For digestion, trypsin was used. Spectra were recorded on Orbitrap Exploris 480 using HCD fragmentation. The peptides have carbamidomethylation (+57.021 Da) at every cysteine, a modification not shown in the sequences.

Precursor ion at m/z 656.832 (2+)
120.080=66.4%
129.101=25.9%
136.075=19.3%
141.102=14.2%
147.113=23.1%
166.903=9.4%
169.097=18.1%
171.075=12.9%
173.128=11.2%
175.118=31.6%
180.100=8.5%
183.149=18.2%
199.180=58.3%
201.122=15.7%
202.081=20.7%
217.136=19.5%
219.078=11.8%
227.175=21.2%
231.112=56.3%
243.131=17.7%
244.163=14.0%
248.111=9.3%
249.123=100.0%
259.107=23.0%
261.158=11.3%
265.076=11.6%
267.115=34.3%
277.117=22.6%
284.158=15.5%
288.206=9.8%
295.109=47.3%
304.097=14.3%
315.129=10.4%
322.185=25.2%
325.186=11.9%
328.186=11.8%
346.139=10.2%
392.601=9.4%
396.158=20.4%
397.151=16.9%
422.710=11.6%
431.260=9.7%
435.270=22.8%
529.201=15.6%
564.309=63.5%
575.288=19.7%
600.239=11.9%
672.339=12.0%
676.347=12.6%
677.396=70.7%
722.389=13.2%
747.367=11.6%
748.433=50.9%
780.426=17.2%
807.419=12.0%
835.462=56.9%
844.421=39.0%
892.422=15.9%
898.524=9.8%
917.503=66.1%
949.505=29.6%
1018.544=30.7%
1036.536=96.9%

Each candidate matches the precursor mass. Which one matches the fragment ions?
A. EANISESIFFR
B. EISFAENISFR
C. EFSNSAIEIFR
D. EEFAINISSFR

Option C, EFSNSAIEIFR. Matched b and y ions per candidate: 4 for A, 3 for B, 10 for C and 2 for D.

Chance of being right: 99%
Ions assigned:
* 175.12 = y1 +R
* 322.19 = y2 +F
* 435.27 = y3 +I
* 564.31 = y4 +E
* 677.40 = y5 +I
* 748.43 = y6 +A
* 835.46 = y7 +S
* 949.51 = y8 +N
* 1036.54 = y9 +S
* 277.12 = b2 +EF
* 259.11 = b2-18
* 346.14 = b3-18
* 249.12 = a2
* 202.08 = internal SN
* 243.13 = internal IE
* 261.16 = internal IF
* 120.08 = imm F